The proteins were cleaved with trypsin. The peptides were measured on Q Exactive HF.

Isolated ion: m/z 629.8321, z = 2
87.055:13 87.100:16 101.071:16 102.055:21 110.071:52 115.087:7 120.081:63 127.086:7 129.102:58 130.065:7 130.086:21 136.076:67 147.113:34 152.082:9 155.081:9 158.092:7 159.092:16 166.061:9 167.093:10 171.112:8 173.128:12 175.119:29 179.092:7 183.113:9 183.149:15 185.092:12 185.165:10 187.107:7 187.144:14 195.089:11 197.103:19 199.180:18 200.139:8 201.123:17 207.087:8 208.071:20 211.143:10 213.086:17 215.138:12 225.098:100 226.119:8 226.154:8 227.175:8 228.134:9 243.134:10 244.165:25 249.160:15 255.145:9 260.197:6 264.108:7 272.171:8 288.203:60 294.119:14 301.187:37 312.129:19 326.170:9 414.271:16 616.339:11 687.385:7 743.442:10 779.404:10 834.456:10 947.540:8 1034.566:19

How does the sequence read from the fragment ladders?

Taking the precursor at m/z 629.8321 with its charge of 2+, we get a neutral mass of 1257.650 Da.

y series, C-terminal end first, starting from the mass of water plus a proton (19.018):
y1 147.113: +128.095 = K
y2 244.165: +97.052 = P
y3 301.187: +57.022 = G
y4 414.271: +113.084 = L/I
y6 687.385: +273.114 = a gap that may be S + W (this step gives no order)
y7 834.456: +147.071 = F
y8 947.540: +113.084 = L/I
y9 1034.566: +87.026 = S
How far from the last y ion to MH+? 224.09 = a gap that may be H + S (this step gives no order)

b series, read from the N-terminus, beginning at a proton (1.007):
b2 225.098: +224.091 = a gap that may be H + S (this step gives no order)
b3 312.129: +87.031 = S

What the steps support is <gap 224.091>SLF<gap 273.114>LGPK; they leave the rest open. Each L may be isoleucine.

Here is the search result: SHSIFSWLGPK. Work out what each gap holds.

The gap of 224.091 is SH, calculated 224.091.
The gap of 273.114 is SW, calculated 273.111.
The peptide's calculated mass is 1257.651 Da.

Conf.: 99%
Ions assigned:
ion	m/z
y1	147.113
y2	244.165
y3	301.187
y4	414.271
y6	687.385
y7	834.456
y8	947.540
y9	1034.566
b2	225.098
b3	312.129
y1-H2O	129.102
y1-NH3	130.086
y2-H2O	226.154
b2-H2O	207.087
b3-H2O	294.119
a2	197.103
int GP-CO	127.086
int GP	155.081
int LG	171.112
int SI-CO	173.128
int SI-H2O	183.113
int SI	201.123
imm H	110.071
imm F	120.081
imm W	159.092